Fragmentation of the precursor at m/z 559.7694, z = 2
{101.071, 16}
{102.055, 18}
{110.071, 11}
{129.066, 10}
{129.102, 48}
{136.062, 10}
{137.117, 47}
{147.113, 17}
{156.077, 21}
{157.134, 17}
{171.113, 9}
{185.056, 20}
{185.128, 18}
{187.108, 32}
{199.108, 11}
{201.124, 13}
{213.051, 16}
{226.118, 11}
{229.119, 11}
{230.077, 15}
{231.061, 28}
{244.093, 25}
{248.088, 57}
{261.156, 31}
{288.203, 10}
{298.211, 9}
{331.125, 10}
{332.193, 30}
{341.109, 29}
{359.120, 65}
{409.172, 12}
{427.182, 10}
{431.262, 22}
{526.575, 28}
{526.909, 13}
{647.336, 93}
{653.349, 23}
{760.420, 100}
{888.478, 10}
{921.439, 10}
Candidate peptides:
1. DN[Deamidated]QLSEVANK: 90%
2. DNQ[Deamidated]LSEVANK: 10%
Modifications: deamidation on N2
Formula: C45H75N13O20
Precursor mass error: -0.8 ppm
Share of listed intensity explained: 60%
Cleavages seen: 7 of 9
Species: Homo sapiens
Observed mass: 1117.524 Da
Stretches of unproven order: D1-N2, S5-E6
Marked peaks under the best match: imm Q = 101.071, imm E = 102.055, y1-18 = 129.102, y1 = 147.113, int(VA) = 171.113, int(LS) = 201.124, b2-18 = 213.051, int(EV) = 229.119, b2 = 231.061, int(N[Deamidated]Q) = 244.093, y2 = 261.156, a3 = 331.125, y3 = 332.193, b3-18 = 341.109, b3 = 359.120, y4 = 431.262, y6 = 647.336, y7 = 760.420, y8 = 888.478

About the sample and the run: This sample is of Homo sapiens origin. Sample details: material: cells; strain: 143B.TK- and its rho0 derivative (mixed); method: SILAC labelling, Q Exactive; silac mix: rho0 cells versus parental 143B.TK- cells; extract: TiO2 phosphopeptide enrichment. The protein sample was treated with trypsin for digestion. MS2 fragmentation method: HCD.